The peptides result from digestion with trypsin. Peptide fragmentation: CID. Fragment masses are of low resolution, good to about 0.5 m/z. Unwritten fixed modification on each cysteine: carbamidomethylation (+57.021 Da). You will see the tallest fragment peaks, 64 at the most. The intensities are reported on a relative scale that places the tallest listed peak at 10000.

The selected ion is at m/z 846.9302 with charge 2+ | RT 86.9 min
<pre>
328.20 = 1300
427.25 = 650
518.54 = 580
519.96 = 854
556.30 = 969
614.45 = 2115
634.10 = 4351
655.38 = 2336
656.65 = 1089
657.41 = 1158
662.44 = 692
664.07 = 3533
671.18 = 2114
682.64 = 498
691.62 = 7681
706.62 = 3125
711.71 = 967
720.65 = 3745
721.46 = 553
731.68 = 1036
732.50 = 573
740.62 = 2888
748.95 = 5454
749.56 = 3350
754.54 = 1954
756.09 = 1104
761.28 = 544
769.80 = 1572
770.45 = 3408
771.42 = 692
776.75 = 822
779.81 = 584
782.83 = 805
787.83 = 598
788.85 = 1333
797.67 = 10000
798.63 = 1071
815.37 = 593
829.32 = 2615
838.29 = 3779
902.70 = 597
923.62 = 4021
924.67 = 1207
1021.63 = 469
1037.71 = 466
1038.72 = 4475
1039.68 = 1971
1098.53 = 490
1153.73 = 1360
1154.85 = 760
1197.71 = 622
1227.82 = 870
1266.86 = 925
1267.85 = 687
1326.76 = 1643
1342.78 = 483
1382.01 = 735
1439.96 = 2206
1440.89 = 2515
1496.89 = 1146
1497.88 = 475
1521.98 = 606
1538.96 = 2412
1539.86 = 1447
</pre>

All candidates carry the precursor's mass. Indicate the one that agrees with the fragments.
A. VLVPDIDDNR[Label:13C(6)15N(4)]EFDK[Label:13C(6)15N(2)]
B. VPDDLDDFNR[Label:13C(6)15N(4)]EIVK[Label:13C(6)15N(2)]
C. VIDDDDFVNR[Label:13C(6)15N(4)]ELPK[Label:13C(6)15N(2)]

Option B.

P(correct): 0.99
Annotation: 662.44 is y5, 776.75 is y6, 923.62 is y7, 1038.72 is y8, 519.96 is y8++, 1153.73 is y9, 1266.86 is y10, 634.10 is y10++, 1382.01 is y11, 691.62 is y11++, 1496.89 is y12, 748.95 is y12++, 797.67 is y13++, 427.25 is b4, 655.38 is b6, 770.45 is b7, 1197.71 is b10, 1326.76 is b11, 664.07 is b11++, 1439.96 is b12, 720.65 is b12++, 1538.96 is b13, 1021.63 is y8-NH3, 682.64 is y11-H2O++, 1521.98 is b13-NH3, 838.29 is p-H2O++, 771.42 is b7 iso1, 924.67 is y7 iso1, 1039.68 is y8 iso1, 1154.85 is y9 iso1, 1267.85 is y10 iso1, 1497.88 is y12 iso1, 1539.86 is b13 iso1